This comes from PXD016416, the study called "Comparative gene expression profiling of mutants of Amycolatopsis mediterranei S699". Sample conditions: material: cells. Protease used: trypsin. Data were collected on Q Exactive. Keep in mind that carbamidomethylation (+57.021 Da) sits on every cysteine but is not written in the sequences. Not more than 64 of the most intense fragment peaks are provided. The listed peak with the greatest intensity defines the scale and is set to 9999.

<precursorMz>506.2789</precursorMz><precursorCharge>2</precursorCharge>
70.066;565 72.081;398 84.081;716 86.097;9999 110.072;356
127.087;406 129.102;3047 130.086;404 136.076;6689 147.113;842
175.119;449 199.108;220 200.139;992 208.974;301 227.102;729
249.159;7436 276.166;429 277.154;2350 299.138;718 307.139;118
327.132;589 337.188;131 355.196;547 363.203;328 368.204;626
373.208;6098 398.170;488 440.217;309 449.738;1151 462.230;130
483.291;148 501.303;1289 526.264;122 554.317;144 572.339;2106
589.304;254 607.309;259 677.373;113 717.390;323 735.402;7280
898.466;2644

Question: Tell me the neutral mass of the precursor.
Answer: 1010.543 Da, obtained as 2 × (m/z − 1.00728).

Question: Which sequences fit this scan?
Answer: IYYAKPEK
Match confidence: almost certain, 99%
Not ruled out: -

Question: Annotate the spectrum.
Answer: 70.066 [imm(P)]; 84.081 [imm(K-NH3)]; 86.097 [imm(L/I)]; 129.102 [y1-H2O]; 130.086 [y1-NH3]; 136.076 [imm(Y)]; 147.113 [y1]; 199.108 [internal-PE-CO]; 200.139 [internal-AK]; 227.102 [internal-PE]; 249.159 [a2]; 277.154 [b2]; 299.138 [internal-YY-CO]; 327.132 [internal-YY]; 355.196 [y3-H2O]; 363.203 [internal-YAK]; 368.204 [y6^2]; 373.208 [y3]; 398.170 [internal-YYA]; 440.217 [b3]; 449.738 [y7^2]; 483.291 [y4-H2O]; 501.303 [y4]; 526.264 [internal-YYAK]; 572.339 [y5]; 717.390 [y6-H2O]; 735.402 [y6]; 898.466 [y7]

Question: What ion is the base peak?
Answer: Assignment for m/z 86.097: imm(L/I), i.e. the immonium ion of leucine or isoleucine.

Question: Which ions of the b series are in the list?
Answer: b2 and b3.

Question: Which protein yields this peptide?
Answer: Oligoribonuclease (RAM_36335, A0A9R0P3T5), residues 135 to 142.

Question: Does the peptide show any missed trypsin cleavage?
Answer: None were missed.